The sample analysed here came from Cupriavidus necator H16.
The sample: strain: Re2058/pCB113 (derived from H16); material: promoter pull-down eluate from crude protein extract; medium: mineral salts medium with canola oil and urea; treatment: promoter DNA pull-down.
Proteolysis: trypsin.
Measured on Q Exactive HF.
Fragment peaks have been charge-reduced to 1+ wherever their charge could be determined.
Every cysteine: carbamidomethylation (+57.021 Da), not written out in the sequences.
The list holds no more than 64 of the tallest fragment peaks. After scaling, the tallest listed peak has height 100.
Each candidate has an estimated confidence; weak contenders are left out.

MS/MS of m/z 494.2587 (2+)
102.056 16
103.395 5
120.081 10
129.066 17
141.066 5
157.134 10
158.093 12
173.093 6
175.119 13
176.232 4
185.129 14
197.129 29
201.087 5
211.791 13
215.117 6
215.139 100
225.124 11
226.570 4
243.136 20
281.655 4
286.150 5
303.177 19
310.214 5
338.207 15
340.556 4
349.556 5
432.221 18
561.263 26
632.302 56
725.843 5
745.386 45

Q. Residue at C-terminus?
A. Arginine (R).

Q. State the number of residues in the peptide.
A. Residues: 9.

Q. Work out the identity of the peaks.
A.
* 175.119 = y1 +R
* 303.177 = y3 +AG
* 432.221 = y4 +E
* 561.263 = y5 +E
* 632.302 = y6 +A
* 745.386 = y7 +L
* 243.136 = b2 +EI
* 158.093 = y1-NH3
* 215.117 = y2-NH3
* 286.150 = y3-NH3
* 225.124 = b2-H2O
* 338.207 = b3-H2O
* 102.056 = a1
* 215.139 = a2
* 129.066 = internal AG
* 157.134 = internal LA-CO
* 173.093 = internal AE-CO
* 185.129 = internal LA
* 201.087 = internal AE

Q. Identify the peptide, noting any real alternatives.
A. EILAEEAGR, 99%

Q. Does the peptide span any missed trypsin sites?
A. It has none.

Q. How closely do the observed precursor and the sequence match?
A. Since the calculated m/z is 494.2589, the error works out to -0.4 ppm.

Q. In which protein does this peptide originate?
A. Small ribosomal subunit protein uS2 (rpsB, Q0KA16), residues 77 to 85.